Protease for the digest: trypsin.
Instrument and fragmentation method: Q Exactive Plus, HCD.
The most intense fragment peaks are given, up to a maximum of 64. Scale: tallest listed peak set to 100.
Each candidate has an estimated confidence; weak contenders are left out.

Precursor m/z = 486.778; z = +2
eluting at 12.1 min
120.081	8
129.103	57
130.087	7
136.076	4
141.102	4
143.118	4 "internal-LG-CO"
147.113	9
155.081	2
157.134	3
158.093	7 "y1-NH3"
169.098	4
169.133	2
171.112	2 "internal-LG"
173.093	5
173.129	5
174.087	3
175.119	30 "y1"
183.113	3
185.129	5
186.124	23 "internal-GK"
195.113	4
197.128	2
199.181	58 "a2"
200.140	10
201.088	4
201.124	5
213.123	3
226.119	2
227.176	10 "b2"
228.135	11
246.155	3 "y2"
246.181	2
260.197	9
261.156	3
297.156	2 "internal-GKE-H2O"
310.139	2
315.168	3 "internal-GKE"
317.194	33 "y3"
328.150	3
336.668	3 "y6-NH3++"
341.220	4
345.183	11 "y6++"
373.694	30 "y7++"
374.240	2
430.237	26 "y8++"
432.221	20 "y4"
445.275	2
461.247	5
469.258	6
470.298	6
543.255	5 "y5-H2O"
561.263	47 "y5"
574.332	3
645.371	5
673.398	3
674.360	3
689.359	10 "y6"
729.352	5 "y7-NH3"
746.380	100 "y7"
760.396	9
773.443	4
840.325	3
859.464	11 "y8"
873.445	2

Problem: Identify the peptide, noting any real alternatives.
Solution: {"LLGKEDAAR": "confident"}